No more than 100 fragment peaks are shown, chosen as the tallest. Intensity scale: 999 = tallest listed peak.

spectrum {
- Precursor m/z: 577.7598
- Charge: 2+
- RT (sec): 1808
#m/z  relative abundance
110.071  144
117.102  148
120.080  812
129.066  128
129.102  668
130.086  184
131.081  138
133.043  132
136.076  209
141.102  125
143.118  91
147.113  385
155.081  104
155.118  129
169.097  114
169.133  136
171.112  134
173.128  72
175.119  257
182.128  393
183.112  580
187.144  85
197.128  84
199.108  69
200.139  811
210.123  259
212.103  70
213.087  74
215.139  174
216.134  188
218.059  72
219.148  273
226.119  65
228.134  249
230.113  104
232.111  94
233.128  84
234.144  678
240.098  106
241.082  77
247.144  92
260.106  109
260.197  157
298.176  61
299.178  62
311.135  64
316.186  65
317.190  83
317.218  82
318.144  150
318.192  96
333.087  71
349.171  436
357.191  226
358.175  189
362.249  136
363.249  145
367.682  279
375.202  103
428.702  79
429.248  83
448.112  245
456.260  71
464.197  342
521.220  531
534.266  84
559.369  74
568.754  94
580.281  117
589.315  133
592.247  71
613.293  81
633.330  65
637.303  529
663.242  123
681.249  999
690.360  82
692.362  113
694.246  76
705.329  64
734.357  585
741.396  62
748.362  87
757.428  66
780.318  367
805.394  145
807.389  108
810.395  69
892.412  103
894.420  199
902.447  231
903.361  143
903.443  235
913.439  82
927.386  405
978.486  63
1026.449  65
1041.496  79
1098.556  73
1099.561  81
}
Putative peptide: QVFVC(cam)GN(deam)DSK (firm)
Modified residues: carbamidomethylation on C5 and deamidation on N7 | Elemental formula: C48H75N13O18S | Monoisotopic mass: 1153.5074 Da | Error: -2.0 ppm | Share of listed intensity explained: 51% | From protein: Metalloreductase STEAP4 (STEAP4, Q687X5) | Residues: 152-161 | Taxon: Homo sapiens | Measured neutral mass: 1153.505 Da
Matched peaks: 681.249 is y(6); 120.080 is imm(F); 200.139 is a(2); 234.144 is y(2); 129.102 is y(1)-H2O; 521.220 is y(5); 349.171 is y(3); 927.386 is y(8); 147.113 is y(1); 780.318 is y(7); 464.197 is y(4); 219.148 is internal-VF-CO; 210.123 is b(2)-H2O; 228.134 is b(2); 448.112 is internal-C(cam)GN(deam)D; 357.191 is b(3)-H2O; 358.175 is b(3)-NH3; 216.134 is y(2)-H2O; 130.086 is y(1)-NH3; 903.361 is b(8)-H2O; 133.043 is imm(C(cam)); 663.242 is y(6)-H2O; 260.106 is internal-VC(cam); 375.202 is b(3); 232.111 is internal-VC(cam)-CO; 568.754 is prec-H2O++; 247.144 is internal-VF; 218.059 is internal-C(cam)G; 333.087 is internal-C(cam)GN(deam); 456.260 is b(4)-H2O; 1026.449 is y(9)

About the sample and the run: Species sampled: Homo sapiens. Sample conditions: clinical group: histologically normal; time: adult; material: testis; extract: basic reversed-phase peptide fractionation; method: basic reversed-phase fractionation, LTQ Orbitrap Elite; fraction: 22. Enzyme: trypsin. Fragmented by HCD.